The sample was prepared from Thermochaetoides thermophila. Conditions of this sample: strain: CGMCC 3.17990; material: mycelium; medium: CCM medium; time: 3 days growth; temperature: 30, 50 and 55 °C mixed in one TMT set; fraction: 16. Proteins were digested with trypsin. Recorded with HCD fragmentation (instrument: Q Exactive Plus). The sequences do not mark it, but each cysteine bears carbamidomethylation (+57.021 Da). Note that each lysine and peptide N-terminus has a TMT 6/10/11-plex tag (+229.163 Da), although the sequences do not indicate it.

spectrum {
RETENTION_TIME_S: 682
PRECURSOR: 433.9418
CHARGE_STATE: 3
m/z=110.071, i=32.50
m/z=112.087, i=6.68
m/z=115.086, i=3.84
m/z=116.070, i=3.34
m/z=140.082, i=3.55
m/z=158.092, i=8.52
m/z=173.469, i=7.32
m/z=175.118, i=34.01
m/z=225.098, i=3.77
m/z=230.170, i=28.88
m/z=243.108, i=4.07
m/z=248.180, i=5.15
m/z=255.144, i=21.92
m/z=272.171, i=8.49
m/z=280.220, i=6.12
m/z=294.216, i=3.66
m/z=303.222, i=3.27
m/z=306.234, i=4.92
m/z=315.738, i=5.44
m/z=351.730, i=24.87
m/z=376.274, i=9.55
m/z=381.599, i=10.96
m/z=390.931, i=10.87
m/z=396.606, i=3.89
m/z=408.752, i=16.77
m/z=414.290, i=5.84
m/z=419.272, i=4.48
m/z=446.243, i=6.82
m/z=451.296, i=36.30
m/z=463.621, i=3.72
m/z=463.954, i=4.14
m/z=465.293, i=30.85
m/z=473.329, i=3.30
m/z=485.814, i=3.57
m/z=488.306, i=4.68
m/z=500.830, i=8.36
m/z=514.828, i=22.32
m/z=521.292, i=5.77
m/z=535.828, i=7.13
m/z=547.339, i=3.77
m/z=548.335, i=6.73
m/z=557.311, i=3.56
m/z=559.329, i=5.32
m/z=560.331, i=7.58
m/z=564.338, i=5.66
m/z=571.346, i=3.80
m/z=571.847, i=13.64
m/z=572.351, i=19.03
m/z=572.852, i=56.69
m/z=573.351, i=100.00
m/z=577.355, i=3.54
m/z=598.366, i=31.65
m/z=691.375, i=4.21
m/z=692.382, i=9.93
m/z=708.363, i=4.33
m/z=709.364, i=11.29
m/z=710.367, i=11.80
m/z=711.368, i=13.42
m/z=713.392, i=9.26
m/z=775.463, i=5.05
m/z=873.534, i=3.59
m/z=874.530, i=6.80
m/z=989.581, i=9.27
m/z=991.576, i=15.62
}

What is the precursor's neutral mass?
Mass (neutral) 1298.804 Da, computed as (m/z − 1.00728) × 3.

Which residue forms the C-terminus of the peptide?
It is arginine (R).

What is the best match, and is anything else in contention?
KN[Deamidated]GGIVPR (prob. 99%)

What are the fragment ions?
y1 +R at 175.118; y2 +P at 272.171; y6 at 598.366; y7 +N[Deamidated] at 713.392; b1 2+ +K at 294.216; b2 2+ +N[Deamidated] at 351.730; b4 2+ +GG at 408.752; b5 2+ +I at 465.293; b6 2+ +V at 514.828; y1-NH3 at 158.092; y2-NH3 at 255.144; Imm-R-NH3 at 112.087; intact tag at 230.170